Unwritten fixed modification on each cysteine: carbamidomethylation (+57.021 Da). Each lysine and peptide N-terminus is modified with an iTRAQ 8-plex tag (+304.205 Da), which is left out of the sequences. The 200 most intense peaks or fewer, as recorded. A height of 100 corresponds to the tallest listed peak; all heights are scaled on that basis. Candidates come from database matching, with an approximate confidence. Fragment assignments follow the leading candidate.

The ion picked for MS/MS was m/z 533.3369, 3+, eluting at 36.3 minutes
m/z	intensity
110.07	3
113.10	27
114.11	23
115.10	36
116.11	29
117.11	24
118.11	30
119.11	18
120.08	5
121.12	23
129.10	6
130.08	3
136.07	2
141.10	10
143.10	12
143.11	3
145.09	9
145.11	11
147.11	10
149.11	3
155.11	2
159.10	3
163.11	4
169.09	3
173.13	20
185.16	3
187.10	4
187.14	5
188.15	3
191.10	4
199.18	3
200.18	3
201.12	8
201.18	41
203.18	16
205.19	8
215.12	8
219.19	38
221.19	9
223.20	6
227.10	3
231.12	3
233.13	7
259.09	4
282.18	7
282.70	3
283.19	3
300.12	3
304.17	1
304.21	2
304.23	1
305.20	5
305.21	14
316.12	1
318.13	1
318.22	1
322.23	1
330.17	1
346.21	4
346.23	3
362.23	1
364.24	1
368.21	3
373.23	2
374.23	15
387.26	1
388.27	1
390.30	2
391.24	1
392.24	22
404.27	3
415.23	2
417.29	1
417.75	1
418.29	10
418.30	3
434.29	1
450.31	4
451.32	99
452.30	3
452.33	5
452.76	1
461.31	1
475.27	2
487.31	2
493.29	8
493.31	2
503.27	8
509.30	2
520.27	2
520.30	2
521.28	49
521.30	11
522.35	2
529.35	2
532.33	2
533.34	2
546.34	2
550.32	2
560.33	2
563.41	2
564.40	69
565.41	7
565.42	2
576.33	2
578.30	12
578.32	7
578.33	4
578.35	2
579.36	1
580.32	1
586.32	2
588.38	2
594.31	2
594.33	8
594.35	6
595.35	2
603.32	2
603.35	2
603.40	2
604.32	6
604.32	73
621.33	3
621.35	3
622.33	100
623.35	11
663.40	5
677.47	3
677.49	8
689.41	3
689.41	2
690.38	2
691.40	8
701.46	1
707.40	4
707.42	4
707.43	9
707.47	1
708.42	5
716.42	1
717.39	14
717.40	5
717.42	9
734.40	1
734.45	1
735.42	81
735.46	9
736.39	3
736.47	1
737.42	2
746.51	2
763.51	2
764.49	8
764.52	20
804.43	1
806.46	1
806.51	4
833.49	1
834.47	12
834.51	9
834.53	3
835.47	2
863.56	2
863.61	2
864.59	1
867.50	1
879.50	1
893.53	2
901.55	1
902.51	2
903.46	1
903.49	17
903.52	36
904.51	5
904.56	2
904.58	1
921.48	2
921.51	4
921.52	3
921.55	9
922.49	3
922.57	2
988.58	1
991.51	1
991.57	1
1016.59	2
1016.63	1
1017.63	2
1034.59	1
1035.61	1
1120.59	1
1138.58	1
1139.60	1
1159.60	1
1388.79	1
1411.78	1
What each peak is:
451.32: y1 +K
564.40: y2 +L
282.70: y2^2
677.49: y3 +L
764.52: y4 +S
392.24: b1 +S
521.28: b2 +E
622.33: b3 +T
735.42: b4 +L
834.47: b5 +V
921.52: b6 +S
1034.59: b7 +L
434.29: y1-17
746.51: y4-18
503.27: b2-18
604.32: b3-18
717.40: b4-18
903.52: b6-18
1016.59: b7-18
493.29: a2
594.33: a3
707.42: a4
533.34: parent^3
305.21: cleaved tag
113.10: reporter ion
114.11: reporter ion
115.10: reporter ion
116.11: reporter ion
117.11: reporter ion
118.11: reporter ion
119.11: reporter ion
121.12: reporter ion
835.47: b5 iso1
Top hit: SETLVSLLK - 0.99
Formula: C58[13C]14H128N16[15N]2O21; Calculated mass: 1596.9912 Da; Error: -1.4 ppm; Share of listed intensity explained: 55%; Residues whose order the peaks leave open: none

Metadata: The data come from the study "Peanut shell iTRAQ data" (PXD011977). Sample from Arachis hypogaea. Recorded for this sample: run type: fraction series; material: shell; extract: high-pH reversed-phase peptide fraction; itraq channels: mixed treatment conditions. Digestion protease: trypsin. Spectrometer: TripleTOF 5600.